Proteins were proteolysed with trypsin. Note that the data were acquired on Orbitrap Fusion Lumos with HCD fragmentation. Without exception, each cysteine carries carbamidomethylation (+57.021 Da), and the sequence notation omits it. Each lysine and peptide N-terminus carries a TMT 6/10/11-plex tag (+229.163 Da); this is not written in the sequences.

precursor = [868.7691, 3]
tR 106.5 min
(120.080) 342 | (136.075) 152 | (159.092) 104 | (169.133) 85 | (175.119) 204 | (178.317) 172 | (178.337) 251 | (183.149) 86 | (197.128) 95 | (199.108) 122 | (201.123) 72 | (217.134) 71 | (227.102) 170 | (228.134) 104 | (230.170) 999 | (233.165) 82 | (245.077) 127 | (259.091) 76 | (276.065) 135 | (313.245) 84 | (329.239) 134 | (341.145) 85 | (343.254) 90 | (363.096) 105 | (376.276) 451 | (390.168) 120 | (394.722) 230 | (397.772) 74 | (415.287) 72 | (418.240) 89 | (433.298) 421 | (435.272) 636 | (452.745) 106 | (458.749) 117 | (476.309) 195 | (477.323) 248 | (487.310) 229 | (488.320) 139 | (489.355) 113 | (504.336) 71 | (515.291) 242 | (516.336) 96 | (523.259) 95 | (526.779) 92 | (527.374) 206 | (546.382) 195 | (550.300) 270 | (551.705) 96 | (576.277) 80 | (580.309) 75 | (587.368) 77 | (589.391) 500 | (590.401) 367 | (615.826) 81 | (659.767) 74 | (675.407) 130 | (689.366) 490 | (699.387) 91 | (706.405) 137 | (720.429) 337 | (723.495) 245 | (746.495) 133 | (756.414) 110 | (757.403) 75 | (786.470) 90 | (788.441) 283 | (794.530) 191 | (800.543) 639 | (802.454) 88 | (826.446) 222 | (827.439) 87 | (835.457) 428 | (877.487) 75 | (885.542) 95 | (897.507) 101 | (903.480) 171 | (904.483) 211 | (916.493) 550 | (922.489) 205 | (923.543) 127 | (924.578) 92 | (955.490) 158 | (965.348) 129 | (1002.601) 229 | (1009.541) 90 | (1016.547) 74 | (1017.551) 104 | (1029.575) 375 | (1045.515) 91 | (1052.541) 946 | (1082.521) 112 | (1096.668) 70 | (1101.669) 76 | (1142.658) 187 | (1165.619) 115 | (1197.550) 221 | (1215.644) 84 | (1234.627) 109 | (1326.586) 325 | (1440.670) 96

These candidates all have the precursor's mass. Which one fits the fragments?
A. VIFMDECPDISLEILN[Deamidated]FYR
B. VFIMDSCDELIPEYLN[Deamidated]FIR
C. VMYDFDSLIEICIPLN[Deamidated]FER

Candidate B. Tally of matched b and y ions: 7 for A, 17 for B and 2 for C.

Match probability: 0.99
Annotation:
175.119	y1
435.272	y3
550.300	y4
826.446	y6
955.490	y7
1052.541	y8
526.779	y8(2+)
1165.619	y9
329.239	b1
476.309	b2
589.391	b3
720.429	b4
835.457	b5
922.489	b6
1082.521	b7
1197.550	b8
1326.586	b9
418.240	y3-17
904.483	b6-18
363.096	internal DSC
390.168	internal PEY
120.080	immonium F
136.075	immonium Y
230.170	whole tag